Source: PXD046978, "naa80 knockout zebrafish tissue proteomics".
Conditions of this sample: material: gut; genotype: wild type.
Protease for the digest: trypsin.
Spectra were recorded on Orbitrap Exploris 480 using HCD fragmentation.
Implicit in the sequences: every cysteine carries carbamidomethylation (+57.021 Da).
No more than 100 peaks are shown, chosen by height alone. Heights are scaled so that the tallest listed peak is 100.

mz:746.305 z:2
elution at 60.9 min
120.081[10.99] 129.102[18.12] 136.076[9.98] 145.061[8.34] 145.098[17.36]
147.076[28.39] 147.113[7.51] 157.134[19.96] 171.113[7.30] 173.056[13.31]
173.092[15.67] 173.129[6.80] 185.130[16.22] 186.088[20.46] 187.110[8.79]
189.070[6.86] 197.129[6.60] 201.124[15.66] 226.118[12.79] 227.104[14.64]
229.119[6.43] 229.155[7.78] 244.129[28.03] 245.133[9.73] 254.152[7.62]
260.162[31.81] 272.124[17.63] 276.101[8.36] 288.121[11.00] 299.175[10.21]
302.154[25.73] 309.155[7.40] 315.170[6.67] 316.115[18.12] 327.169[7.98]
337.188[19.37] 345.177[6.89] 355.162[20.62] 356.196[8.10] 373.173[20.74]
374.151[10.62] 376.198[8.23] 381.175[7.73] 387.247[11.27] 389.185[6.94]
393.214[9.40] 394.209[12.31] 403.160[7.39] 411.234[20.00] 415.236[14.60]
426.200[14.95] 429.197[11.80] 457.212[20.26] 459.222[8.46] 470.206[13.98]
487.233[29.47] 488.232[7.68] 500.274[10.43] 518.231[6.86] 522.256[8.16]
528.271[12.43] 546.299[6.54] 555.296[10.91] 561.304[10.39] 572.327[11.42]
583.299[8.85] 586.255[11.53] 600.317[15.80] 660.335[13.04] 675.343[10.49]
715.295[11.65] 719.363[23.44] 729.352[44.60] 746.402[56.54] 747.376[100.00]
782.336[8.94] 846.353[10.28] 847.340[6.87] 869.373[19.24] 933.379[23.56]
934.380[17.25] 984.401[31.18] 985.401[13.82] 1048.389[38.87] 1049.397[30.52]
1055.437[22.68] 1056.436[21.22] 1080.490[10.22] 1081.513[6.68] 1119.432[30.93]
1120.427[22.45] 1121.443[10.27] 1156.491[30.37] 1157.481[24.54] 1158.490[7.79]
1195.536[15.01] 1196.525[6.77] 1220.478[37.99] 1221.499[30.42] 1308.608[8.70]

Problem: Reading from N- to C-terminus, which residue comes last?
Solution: The residue is lysine (K).

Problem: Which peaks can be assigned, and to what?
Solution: 147.113 y1 +K, 457.212 y3 +M[Oxidation]Y, 586.255 y4 +E, 715.295 y5 +E, 933.379 y7 +SM, 1048.389 y8 +D, 1119.432 y9 +A, 1220.478 y10 +T, 173.056 b2 +N[Deamidated]G, 272.124 b3 +V, 373.173 b4 +T, 129.102 y1-H2O, 393.214 y3-CH4SO, 522.256 y4-CH4SO, 782.336 y6-CH4SO, 869.373 y7-CH4SO, 984.401 y8-CH4SO, 1055.437 y9-CH4SO, 1156.491 y10-CH4SO, 355.162 b4-H2O, 426.200 b5-H2O, 145.061 a2, 244.129 a3, 345.177 a4, 288.121 internal-TAD, 136.076 imm. Y, 245.133 a3 13C, 934.380 y7 13C, 985.401 y8-CH4SO 13C, 1049.397 y8 13C, 1056.436 y9-CH4SO 13C, 1120.427 y9 13C

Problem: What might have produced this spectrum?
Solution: {"N[Deamidated]GVTADSMEEM[Oxidation]YK": "98%"}

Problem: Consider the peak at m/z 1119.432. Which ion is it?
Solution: m/z 1119.432, ion y9, the last 9 residues (ADSMEEMYK), charge 1+.